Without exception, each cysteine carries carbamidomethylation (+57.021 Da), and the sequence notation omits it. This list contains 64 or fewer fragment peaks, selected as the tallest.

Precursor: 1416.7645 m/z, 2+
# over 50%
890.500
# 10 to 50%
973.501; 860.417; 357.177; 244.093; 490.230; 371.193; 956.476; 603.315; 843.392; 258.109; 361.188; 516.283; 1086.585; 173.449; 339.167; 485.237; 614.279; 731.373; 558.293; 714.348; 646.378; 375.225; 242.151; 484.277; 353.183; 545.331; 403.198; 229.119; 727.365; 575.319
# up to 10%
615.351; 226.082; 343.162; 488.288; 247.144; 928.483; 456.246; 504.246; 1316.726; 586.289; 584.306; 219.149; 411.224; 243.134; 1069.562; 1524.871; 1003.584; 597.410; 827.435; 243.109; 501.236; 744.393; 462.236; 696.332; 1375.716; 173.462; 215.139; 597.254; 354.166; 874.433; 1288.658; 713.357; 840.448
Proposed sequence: VELNQQTSLVYLQGQQIPFTGIVEK 90%
PTMs: none
Molecular formula: C128H206N32O40
Monoisotopic mass: 2831.5069 Da
Share of listed intensity explained: 32%
Cleavages seen: 9 of 24
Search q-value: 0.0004
Protein match: MORN repeat protein (HMPREF0397_1518, D5RE83)
Taxon: Fusobacterium nucleatum
Observed mass: 2831.514 Da
Order not fixed by the main ion series: V1-E2, L3-N4, Q6-Q13, G14-Q16, P18-F19, G21-I22, V23-K25
Peak assignments:
- 375.225: y3
- 545.331: y5
- 646.378: y6
- 890.500: y8
- 1003.584: y9
- 1316.726: y12
- 229.119: b2
- 456.246: b4
- 584.306: b5
- 339.167: internal-ELN-H2O
- 357.177: internal-ELN
- 403.198: internal-PFTG
- 462.236: internal-YLQG
- 485.237: internal-ELNQ
- 516.283: internal-PFTGI
- 615.351: internal-PFTGIV

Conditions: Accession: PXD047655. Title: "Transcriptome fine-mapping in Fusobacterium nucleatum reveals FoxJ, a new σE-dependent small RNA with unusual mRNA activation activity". Organism(s): Fusobacterium nucleatum subsp. nucleatum ATCC 23726. Conditions of this sample: strain: ATCC 23726; material: cells; genome: NZ_CP028109.1. The peptides result from digestion with trypsin. For these measurements the instrument was Orbitrap Fusion and fragmentation was done by HCD.